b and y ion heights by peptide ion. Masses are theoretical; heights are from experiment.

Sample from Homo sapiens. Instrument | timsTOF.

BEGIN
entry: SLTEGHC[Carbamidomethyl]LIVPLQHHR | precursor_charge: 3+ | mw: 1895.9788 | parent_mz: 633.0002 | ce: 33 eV
# Product m/z;height;Annotation
302.171;46;b3
312.178;100;y2
345.693;64;y5++
449.237;39;y3
488.235;29;b5
577.295;42;y4
690.379;24;y5
705.383;41;y11++
785.325;61;b7
787.432;97;y6
798.415;68;y13++
848.939;66;y14++
886.501;54;y7
898.409;79;b8
999.585;49;y8
1011.493;35;b9
1272.699;54;y10
END

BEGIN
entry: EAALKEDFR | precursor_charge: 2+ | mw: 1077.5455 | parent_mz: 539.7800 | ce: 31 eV
# Product m/z;height;Annotation
201.087;18;b2
272.124;11;b3
385.208;13;b4
642.346;10;b6
807.436;100;y6
878.473;66;y7
949.510;9;y8
END

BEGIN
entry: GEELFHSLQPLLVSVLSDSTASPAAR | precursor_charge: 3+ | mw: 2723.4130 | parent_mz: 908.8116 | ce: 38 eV
# Product m/z;height;Annotation
414.246;77;y4
501.278;86;y5
569.780;91;b10++
572.315;95;y6
576.266;29;b5
626.322;67;b11++
673.363;85;y7
682.864;61;b12++
732.398;69;b13++
737.399;45;y15++
760.395;33;y8
775.914;40;b14++
842.467;42;y17++
875.422;63;y9
881.991;39;b16++
913.441;55;b8
925.507;100;b17++
962.454;8;y10
1041.500;45;b9
1075.538;64;y11
1156.094;70;b22++
1174.606;40;y12
1261.638;36;y13
END

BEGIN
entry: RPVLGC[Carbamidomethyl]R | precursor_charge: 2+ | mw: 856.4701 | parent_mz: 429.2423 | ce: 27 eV
# Product m/z;height;Annotation
353.230;43;b3
392.171;22;y3
466.314;27;b4
505.255;26;y4
523.335;44;b5
604.324;19;y5
683.366;9;b6
701.376;100;y6
END

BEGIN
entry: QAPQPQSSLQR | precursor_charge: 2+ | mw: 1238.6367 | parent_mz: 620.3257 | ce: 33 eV
# Product m/z;height;Annotation
297.156;44;b3
303.178;26;y2
416.262;37;y3
425.214;19;b4
503.294;19;y4
590.326;51;y5
718.384;46;y6
737.358;24;b7
815.437;100;y7
824.390;16;b8
943.496;9;y8
1040.548;45;y9
1111.585;15;y10
END

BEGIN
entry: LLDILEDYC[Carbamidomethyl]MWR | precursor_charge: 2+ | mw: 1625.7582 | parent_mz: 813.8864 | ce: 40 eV
# Product m/z;height;Annotation
227.175;34;b2
342.202;54;b3
361.198;58;y2
455.286;44;b4
492.239;51;y3
697.413;29;b6
812.440;16;b7
815.333;100;y5
930.360;50;y6
1059.402;69;y7
1172.486;17;y8
1285.570;28;y9
1400.597;15;y10
END

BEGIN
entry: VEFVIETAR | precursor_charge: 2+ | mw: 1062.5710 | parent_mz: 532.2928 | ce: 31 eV
# Product m/z;height;Annotation
347.204;53;y3
376.187;50;b3
475.255;18;b4
476.246;75;y4
589.330;60;y5
688.399;61;y6
835.467;100;y7
964.510;16;y8
END

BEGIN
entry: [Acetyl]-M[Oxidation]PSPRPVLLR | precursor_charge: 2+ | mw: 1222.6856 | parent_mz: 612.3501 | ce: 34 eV
# Product m/z;height;Annotation
175.119;65;y1
401.287;61;y3
500.355;55;y4
627.292;39;b5
724.345;100;b6
823.413;45;b7
936.497;26;b8
1049.581;41;b9
END

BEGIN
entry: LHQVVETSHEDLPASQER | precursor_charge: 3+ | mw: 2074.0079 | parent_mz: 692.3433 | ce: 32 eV
# Product m/z;height;Annotation
251.150;44;b2
379.209;100;b3
400.717;56;y7++
432.220;8;y3
478.277;29;b4
577.346;12;b5
580.788;45;b10++
590.289;40;y5
591.281;41;y10++
638.302;33;b11++
687.342;28;y6
694.844;34;b12++
706.388;24;b6
778.889;34;b14++
799.376;33;y14++
800.426;22;y7
807.436;19;b7
822.405;47;b15++
848.910;38;y15++
912.940;58;y16++
915.453;22;y8
1031.527;25;b9
1044.496;13;y9
END

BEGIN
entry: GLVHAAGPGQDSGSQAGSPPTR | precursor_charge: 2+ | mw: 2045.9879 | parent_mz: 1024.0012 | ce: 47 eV
# Product m/z;height;Annotation
407.240;50;b4
470.272;25;y4
478.277;51;b5
549.314;48;b6
557.304;93;y5
606.336;100;b7
614.326;38;y6
685.363;50;y7
813.421;55;y8
888.469;21;b10
1044.507;32;y11
1159.534;37;y12
1441.667;23;y15
1498.688;7;y16
1569.725;16;y17
END